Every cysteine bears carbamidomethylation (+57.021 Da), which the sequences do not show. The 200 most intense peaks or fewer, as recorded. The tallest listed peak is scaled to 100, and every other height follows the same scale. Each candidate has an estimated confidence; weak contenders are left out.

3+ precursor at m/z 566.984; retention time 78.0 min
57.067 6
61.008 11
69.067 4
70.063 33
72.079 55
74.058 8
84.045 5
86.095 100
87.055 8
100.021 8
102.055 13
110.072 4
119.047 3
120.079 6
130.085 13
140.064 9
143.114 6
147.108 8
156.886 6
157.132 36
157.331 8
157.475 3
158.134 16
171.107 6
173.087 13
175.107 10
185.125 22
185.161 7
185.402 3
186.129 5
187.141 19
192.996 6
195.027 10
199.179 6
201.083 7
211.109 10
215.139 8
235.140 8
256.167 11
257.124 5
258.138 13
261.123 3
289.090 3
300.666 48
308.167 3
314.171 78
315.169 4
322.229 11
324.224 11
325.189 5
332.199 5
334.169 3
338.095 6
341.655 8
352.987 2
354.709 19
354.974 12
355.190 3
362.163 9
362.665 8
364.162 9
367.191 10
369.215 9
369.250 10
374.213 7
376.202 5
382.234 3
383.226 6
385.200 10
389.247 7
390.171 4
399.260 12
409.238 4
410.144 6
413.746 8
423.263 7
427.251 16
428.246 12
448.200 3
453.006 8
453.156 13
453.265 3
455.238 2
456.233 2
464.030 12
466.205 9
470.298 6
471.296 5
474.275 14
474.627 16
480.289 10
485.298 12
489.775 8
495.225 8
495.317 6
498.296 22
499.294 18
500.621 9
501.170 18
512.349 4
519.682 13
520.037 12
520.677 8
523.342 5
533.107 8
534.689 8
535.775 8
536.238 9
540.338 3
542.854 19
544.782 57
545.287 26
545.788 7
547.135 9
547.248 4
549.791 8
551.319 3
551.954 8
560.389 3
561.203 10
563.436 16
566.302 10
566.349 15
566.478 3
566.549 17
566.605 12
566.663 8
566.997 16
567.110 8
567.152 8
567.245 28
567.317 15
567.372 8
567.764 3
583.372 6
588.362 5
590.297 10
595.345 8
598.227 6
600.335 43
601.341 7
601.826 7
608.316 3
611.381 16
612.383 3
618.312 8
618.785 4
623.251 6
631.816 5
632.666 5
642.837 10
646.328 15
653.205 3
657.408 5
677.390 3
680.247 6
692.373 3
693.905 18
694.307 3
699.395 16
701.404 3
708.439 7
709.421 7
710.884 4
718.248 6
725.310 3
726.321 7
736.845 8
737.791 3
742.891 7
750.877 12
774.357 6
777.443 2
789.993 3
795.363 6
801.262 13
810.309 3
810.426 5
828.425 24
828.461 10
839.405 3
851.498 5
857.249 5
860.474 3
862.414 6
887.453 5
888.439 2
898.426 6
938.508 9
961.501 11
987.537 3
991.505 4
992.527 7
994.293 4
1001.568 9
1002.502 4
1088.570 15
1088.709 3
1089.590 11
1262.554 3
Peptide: AIAELIPYEVPNIEK - firm
Modified residues: none
Monoisotopic mass: 1697.9240 Da
Bonds covered: 9 of 14
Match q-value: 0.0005
Residues the ladder does not order: A1-I2, E4-L5, P11-N12, I13-K15
Fragment annotation:
70.06	P immonium
72.08	V immonium
84.05	E-H2O immonium
86.10	L/I immonium
87.06	N immonium
102.06	E immonium
130.09	y(1)-NH3
157.13	a(2)
185.13	b(2)
186.13	b(2) iso1
256.17	b(3)
300.67	y(5)^2
314.17	IAE internal
325.19	PNI internal
367.19	b(4)-H2O
374.21	IPY internal
389.25	y(3)
390.17	PYE internal
470.30	a(5)
480.29	b(5)-H2O
498.30	b(5)
535.78	y(9)-H2O^2
544.78	y(9)^2
545.29	y(9)^2 iso1
545.79	y(9)^2 iso2
600.34	y(5)
601.34	y(5) iso1
611.38	b(6)
612.38	b(6) iso1
699.40	y(6)
708.44	b(7)
810.43	y(7)-H2O
828.46	y(7)
991.51	y(8)
1088.57	y(9)

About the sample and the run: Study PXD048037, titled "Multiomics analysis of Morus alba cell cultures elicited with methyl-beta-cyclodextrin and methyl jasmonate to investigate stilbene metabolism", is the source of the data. Species sampled: Morus alba. Conditions of this sample: material: suspension culture cells; extract: total protein, phenol extraction, tryptic digest; time: 24 h. Cleavage enzyme: trypsin. Data were collected with CID fragmentation on 6550 iFunnel Q-TOF LC/MS.